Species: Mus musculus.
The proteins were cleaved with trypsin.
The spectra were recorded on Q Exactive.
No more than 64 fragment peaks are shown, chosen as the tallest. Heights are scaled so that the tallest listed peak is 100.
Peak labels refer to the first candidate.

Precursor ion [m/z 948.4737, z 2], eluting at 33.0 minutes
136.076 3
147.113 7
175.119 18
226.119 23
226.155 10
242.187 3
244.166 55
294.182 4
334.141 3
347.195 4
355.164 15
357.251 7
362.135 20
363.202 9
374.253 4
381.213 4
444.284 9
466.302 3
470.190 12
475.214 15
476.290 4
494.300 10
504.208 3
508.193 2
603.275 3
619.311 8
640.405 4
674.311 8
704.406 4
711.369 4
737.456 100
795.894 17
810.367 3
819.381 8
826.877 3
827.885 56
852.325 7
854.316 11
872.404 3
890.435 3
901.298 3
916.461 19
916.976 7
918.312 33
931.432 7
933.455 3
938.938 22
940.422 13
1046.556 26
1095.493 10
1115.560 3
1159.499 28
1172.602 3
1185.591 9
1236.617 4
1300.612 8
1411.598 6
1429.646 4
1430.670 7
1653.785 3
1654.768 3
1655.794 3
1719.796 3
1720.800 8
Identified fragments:
147.113	y1 +K
244.166	y2 +P
357.251	y3 +L
444.284	y4 +S
640.405	y6 +PV
737.456	y7 +P
1185.591	y11
1300.612	y12 +N(+0.98)
1429.646	y13 +E
1654.768	y15 +PQ
827.885	y15(2+)
242.187	b2 +LK
711.369	b6
1159.499	b10
226.155	y2-H2O
1236.617	y12-CH4SO
795.894	y15-CH4SO(2+)
819.381	y15-NH3(2+)
1095.493	b10-CH4SO
226.119	int PQ
294.182	int PPV
355.164	int PQE
381.213	int PPVS
470.190	int PQEN(+0.98)
494.300	int PPVSL
Suggested sequence: LKPQEN(+0.98)GM(+15.99)EDPPVSLPK
Conf.: 0.99
Calculated mass: 1894.9346 Da
Share of listed intensity explained: 57%
Observed mass: 1894.933 Da